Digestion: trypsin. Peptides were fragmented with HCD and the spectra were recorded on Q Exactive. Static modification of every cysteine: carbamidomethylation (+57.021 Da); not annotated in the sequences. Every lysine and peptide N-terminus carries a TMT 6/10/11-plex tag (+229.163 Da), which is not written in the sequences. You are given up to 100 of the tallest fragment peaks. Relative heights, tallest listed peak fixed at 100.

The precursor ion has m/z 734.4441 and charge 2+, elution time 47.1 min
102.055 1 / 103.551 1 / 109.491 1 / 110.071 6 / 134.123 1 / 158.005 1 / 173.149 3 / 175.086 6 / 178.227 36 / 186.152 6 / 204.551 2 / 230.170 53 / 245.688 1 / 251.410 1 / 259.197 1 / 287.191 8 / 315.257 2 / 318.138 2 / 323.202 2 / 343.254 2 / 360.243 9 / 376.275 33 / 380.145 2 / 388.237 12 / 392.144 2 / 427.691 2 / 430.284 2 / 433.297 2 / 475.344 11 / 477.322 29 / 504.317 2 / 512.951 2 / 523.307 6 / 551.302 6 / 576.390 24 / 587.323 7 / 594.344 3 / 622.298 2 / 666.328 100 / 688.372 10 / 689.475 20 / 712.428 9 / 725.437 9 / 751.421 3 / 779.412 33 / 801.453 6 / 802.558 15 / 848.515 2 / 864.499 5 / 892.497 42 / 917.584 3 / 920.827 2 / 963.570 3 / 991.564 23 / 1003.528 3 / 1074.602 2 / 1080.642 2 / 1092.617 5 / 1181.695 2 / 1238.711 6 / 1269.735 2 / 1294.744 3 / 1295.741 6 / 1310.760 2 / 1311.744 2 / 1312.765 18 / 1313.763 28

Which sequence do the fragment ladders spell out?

The precursor ion at m/z 734.4441 carries charge 2+, so its neutral mass is 1466.874 Da.

For the y series, read from the C-terminus and start from water plus a proton (19.018):
y1 376.275: +357.257 = K(+229.16)
y2 477.322: +101.047 = T
y3 576.390: +99.068 = V
y4 689.475: +113.085 = L/I
y5 802.558: +113.083 = L/I
y6 917.584: +115.026 = D
y7 1080.642: +163.058 = Y
y8 1181.695: +101.053 = T
From the last y ion to the intact peptide (MH+): 286.19 = G with the terminal +229.16

b ladder, read from the N-terminal end, beginning with a proton (1.007):
b1 287.191: +286.184 = G with the terminal +229.16
b2 388.237: +101.046 = T
b3 551.302: +163.065 = Y
b4 666.328: +115.026 = D
b5 779.412: +113.084 = L/I
b6 892.497: +113.085 = L/I
b7 991.564: +99.067 = V
b8 1092.617: +101.053 = T
Subtract the last b ion from the whole peptide (MH+, less water): 357.25 = K(+229.16)

The matched peptide reads GTYDILVTK and has a calculated mass of 1466.875 Da. The ladders do not distinguish L from I.

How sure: 0.99
Matched peaks: b(4) = 666.328; tag ion = 230.170; b(6) = 892.497; y(1) = 376.275; b(5) = 779.412; y(2) = 477.322; y(3) = 576.390; b(7) = 991.564; y(4) = 689.475; y(5) = 802.558; b(2) = 388.237; a(2) = 360.243; precursor-H2O²⁺ = 725.437; b(1) = 287.191; a(3) = 523.307; b(3) = 551.302; a(6) = 864.499; b(8) = 1092.617; a(5) = 751.421; y(6) = 917.584; a(7) = 963.570; b(8)-H2O = 1074.602; y(7) = 1080.642; y(8) = 1181.695; int TYD = 380.145; a(1) = 259.197